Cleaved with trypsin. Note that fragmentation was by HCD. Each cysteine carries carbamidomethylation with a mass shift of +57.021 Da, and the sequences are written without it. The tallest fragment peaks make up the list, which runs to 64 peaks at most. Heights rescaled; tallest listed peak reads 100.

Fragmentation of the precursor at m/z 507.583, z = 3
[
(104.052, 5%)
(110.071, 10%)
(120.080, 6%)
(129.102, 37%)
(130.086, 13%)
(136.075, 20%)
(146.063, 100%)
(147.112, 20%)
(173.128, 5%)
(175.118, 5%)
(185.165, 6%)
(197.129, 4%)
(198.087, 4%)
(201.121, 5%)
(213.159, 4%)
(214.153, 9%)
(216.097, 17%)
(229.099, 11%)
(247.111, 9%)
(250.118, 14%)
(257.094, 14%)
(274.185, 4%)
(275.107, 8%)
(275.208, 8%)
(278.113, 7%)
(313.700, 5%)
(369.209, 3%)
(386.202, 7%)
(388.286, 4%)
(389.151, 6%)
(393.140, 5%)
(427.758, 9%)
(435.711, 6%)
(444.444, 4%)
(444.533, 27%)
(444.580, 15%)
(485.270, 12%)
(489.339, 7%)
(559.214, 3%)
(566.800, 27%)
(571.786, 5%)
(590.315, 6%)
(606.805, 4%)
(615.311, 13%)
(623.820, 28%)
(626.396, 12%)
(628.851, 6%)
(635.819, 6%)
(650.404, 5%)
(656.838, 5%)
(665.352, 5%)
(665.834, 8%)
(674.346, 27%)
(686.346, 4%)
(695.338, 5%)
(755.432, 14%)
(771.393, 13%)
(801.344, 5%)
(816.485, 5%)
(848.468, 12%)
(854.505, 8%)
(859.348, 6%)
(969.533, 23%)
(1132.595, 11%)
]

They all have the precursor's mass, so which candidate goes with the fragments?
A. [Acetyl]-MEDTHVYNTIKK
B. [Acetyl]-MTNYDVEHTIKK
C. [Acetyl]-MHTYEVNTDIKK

Candidate B: [Acetyl]-MTNYDVEHTIKK. Matched b and y ions: 5 for A, 17 for B and 4 for C.

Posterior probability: 0.99
Assigned peaks:
| m/z | ion |
|---|---|
| 147.112 | y1 |
| 275.208 | y2 |
| 388.286 | y3 |
| 489.339 | y4 |
| 626.396 | y5 |
| 313.700 | y5 2+ |
| 755.432 | y6 |
| 854.505 | y7 |
| 427.758 | y7 2+ |
| 969.533 | y8 |
| 485.270 | y8 2+ |
| 1132.595 | y9 |
| 566.800 | y9 2+ |
| 623.820 | y10 2+ |
| 674.346 | y11 2+ |
| 275.107 | b2 |
| 389.151 | b3 |
| 129.102 | y1-H2O |
| 130.086 | y1-NH3 |
| 615.311 | y10-NH3 2+ |
| 665.834 | y11-NH3 2+ |
| 257.094 | b2-H2O |
| 146.063 | a1 |
| 247.111 | a2 |
| 198.087 | TN-H2O internal |
| 216.097 | TN internal |
| 250.118 | NY-CO internal |
| 278.113 | NY internal |
| 393.140 | NYD internal |
| 104.052 | M immonium |
| 110.071 | H immonium |
| 136.075 | Y immonium |